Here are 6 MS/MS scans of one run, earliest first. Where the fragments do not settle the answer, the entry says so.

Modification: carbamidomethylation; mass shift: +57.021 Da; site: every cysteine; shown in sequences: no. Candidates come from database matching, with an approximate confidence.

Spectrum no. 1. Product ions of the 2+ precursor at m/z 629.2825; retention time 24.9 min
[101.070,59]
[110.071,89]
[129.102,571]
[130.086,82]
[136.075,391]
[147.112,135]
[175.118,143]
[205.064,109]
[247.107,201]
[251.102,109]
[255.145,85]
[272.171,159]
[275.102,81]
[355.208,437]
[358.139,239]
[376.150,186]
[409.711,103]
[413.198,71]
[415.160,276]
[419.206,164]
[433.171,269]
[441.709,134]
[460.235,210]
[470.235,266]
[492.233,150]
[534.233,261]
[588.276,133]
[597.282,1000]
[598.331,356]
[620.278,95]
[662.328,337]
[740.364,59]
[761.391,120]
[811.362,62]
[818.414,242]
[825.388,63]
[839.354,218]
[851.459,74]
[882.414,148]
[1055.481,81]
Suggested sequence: [Gln->pyro-Glu]-QYTGYKDM[Oxidation]PR, probability 0.99
Cleavages seen: 8 of 9 | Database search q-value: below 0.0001
Fragment matches:
175.12,y1
272.17,y2
419.21,y3
534.23,y4
662.33,y5
825.39,y6
413.20,y6²⁺
882.41,y7
441.71,y7²⁺
492.23,y8²⁺
275.10,b2
376.15,b3
433.17,b4
839.35,b7
255.15,y2-NH3
355.21,y3-CH4SO
470.24,y4-CH4SO
598.33,y5-CH4SO
761.39,y6-CH4SO
818.41,y7-CH4SO
409.71,y7-CH4SO²⁺
460.24,y8-CH4SO²⁺
358.14,b3-H2O
415.16,b4-H2O
247.11,a2
811.36,a7
597.28,precursor-CH4SO²⁺
620.28,precursor-H2O²⁺
101.07,imm(Q)
136.08,imm(Y)

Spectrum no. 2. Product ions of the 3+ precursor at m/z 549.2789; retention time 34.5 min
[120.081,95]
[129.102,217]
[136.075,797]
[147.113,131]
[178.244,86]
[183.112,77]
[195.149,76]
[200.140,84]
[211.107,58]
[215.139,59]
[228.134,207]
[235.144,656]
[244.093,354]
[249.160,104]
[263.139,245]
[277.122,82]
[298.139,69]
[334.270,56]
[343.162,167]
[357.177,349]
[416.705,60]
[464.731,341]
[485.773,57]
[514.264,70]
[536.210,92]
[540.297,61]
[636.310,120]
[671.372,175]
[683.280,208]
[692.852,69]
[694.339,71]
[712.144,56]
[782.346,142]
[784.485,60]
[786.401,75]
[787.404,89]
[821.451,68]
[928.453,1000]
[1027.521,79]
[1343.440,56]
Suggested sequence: VYINEVPHDDAFVK, probability 0.90
Cleavages seen: 5 of 13 | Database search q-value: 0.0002
Fragment matches:
147.11,y1
694.34,y6
928.45,y8
464.73,y8²⁺
1027.52,y9
514.26,y9²⁺
263.14,b2
129.10,y1-H2O
235.14,a2
200.14,int(IN-CO)
228.13,int(IN)
244.09,int(NE)
343.16,int(NEV)
357.18,int(INE)
536.21,int(PHDDA)
683.28,int(PHDDAF)
120.08,imm(F)
136.08,imm(Y)

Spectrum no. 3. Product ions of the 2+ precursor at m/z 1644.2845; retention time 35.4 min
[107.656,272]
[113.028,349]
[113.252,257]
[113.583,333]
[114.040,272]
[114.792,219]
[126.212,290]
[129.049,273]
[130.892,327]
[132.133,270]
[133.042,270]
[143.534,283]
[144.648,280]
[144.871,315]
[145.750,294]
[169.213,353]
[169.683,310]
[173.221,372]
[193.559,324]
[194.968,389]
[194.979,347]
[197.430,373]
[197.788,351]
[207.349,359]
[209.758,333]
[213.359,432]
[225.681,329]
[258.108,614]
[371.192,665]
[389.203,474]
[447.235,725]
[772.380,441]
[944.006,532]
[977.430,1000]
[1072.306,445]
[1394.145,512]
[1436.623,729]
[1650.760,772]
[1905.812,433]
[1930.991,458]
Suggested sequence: TSSIITYNSGNAVETVTISEKDGQETDHYK, probability 0.60
Fragment matches:
447.24,y3
977.43,y8
1436.62,y12
1650.76,y14
389.20,b4
258.11,b3-H2O
371.19,b4-H2O

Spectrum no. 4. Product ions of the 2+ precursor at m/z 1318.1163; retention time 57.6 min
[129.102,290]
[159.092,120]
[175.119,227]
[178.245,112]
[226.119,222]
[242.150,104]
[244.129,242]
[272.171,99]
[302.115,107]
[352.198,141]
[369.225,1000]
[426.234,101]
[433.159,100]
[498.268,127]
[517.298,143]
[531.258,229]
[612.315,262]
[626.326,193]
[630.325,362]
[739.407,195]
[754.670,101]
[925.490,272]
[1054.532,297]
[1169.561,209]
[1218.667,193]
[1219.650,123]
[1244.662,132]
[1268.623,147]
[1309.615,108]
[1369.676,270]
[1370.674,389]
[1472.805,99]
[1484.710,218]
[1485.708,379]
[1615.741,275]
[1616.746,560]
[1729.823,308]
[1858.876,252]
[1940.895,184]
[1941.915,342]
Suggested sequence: WTDKVM[Oxidation]ELMDTVDEWIQEPPR with an M+1 precursor, probability 0.90
Cleavages seen: 15 of 20
Fragment matches:
175.12,y1
272.17,y2
369.23,y3
498.27,y4
626.33,y5
739.41,y6
925.49,y7
1054.53,y8
1169.56,y9
1268.62,y10
1369.68,y11
1484.71,y12
1615.74,y13
531.26,b4
630.33,b5
352.20,y3-NH3
612.32,b5-H2O
242.15,int(IQ)
244.13,int(DK)
159.09,imm(W)
1370.67,y11 M+1
1485.71,y12 M+1
1616.75,y13 M+1

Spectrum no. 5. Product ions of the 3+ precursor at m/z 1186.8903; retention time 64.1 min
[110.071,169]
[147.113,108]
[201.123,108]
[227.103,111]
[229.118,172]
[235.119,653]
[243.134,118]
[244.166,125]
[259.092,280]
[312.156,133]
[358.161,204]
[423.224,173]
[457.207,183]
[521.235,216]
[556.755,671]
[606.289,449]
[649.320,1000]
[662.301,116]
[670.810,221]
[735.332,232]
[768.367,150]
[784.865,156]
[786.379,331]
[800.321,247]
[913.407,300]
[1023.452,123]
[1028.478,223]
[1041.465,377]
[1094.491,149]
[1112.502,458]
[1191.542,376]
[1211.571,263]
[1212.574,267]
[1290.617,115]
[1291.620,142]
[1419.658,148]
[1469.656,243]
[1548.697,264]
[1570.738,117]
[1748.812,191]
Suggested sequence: HPGESEYLQAVEEVLESIEEVYNQHPEFEK, probability 0.99
Cleavages seen: 19 of 29 | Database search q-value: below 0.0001
Fragment matches:
147.11,y1
423.22,y3
649.32,y5
786.38,y6
1028.48,y8
1191.54,y9
1290.62,y10
1419.66,y11
1548.70,y12
1748.81,y14
235.12,b2
800.32,b7
913.41,b8
457.21,b8²⁺
1041.47,b9
521.24,b9²⁺
1112.50,b10
556.76,b10²⁺
1211.57,b11
606.29,b11²⁺
670.81,b12²⁺
1469.66,b13
735.33,b13²⁺
784.87,b14²⁺
768.37,y6-H2O
1023.45,b9-H2O
1094.49,b10-H2O
662.30,b12-NH3²⁺
201.12,int(SI)
227.10,int(PE)
229.12,int(VE)
243.13,int(LE)
259.09,int(EE)
358.16,int(VEE)
110.07,imm(H)
1212.57,b11 M+1
1291.62,y10 M+1

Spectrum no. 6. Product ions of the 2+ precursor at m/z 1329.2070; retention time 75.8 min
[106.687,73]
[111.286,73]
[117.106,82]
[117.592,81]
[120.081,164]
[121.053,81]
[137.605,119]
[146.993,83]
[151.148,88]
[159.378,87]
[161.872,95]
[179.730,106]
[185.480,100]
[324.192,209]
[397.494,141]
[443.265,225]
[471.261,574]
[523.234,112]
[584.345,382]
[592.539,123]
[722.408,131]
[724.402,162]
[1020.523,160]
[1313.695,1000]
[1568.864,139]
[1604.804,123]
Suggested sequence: [Gln->pyro-Glu]-QVIFLSADAFGVLPPVSILDSEQTK, probability 0.60
Fragment matches:
1020.52,y9
1313.70,y12
324.19,b3
471.26,b4
584.35,b5
724.40,b7-H2O
443.27,a4
120.08,imm(F)

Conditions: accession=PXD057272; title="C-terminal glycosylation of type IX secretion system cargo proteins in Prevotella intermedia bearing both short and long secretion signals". The sample was sourced from Prevotella intermedia ATCC 25611 = DSM 20706. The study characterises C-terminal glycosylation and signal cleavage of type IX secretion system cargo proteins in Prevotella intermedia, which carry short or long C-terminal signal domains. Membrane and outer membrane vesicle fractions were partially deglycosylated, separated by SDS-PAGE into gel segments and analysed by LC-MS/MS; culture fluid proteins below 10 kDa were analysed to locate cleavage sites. Conditions of this sample: strain: ATCC 25611; medium: brain-heart infusion and tryptic soy broth with hemin, vitamin K and cysteine; time: 24 h growth. Digestion of the proteins employed trypsin. Spectrometer: Orbitrap Fusion Lumos.